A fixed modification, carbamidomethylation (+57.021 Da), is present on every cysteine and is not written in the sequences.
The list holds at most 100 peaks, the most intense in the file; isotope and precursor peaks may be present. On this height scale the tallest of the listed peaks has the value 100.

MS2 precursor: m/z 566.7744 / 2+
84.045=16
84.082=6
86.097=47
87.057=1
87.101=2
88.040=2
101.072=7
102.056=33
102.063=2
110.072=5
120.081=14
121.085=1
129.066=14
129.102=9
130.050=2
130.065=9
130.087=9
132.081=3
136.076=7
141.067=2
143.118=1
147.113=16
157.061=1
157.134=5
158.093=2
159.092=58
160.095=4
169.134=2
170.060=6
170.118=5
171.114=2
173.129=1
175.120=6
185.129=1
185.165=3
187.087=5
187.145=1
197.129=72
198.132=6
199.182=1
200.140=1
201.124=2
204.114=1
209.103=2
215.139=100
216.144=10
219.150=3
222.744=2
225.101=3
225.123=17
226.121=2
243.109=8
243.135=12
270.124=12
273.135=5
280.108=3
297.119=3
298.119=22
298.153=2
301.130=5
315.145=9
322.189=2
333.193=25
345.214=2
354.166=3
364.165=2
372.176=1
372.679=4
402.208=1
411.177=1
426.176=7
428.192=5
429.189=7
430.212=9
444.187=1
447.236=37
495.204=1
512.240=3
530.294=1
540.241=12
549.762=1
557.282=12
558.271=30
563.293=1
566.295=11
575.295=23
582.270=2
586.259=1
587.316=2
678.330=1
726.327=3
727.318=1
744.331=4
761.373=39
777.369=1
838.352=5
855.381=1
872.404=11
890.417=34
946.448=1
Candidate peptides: {"EIEWQNWK": "very high"}
Mods: none
Calculated mass: 1131.5349 Da
Explained intensity: 65%
Bonds covered: 6 of 7
Protein match: Amine oxidase (SMACR_00731, A0A8S9A3S4)
Residues: 243-250
Taxon: Sordaria macrospora
Residues whose order the peaks leave open: E1-I2
Peak assignments: 215.14: a2, 159.09: Imm-W, 86.10: Imm-L/I, 761.37: y5, 447.24: y3, 890.42: y6, 102.06: a1, 333.19: y2, 575.30: y4, 225.12: b2-H2O, 84.05: Imm-E-H2O, 147.11: y1, 243.14: b2, 557.28: y4-H2O, 540.24: b4-H2O, 872.40: y6-H2O, 216.14: a2 isotope, 430.21: y3-NH3, 129.10: y1-H2O, 130.09: y1-NH3, 315.15: int. WQ, 243.11: int. QN, 429.19: int. WQN, 426.18: int. EWQ-H2O, 101.07: Imm-Q, 84.08: Imm-K-NH3, 301.13: int. NW, 273.14: int. NW-CO, 160.10: Imm-W isotope, 372.68: y5-NH3^2+, 354.17: b3-H2O, 87.10: Imm-L/I isotope, 444.19: int. EWQ, 87.06: Imm-N, 372.18: b3

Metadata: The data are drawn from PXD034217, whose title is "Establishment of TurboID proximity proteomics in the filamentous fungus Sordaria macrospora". Species sampled: Sordaria macrospora. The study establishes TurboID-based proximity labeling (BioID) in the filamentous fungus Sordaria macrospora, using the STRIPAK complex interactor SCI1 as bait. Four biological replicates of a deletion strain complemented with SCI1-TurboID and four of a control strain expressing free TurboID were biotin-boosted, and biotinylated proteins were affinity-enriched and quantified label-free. Mycelium ground in liquid nitrogen, lysed, SDS-denatured; biotinylated proteins enriched on Strep-Tactin Sepharose, short SDS-PAGE, in-gel trypsin digest, C18 StageTips; nanoLC C18 50 cm, Q Exactive HF, HCD, label-free quantification (MaxQuant). Sample details: material: mycelium; medium: Sordaria Westergaard's medium with 50 nM biotin and 40 mg/L arginine; time: 4 days growth; treatment: biotin boost 10 µM, 30 min; extract: biotin affinity purification (Strep-Tactin). Proteolysis was carried out with trypsin. Measurements were performed with Q Exactive HF as the instrument. Processing: isotope clusters collapsed and converted to charge 1; other peaks left as measured.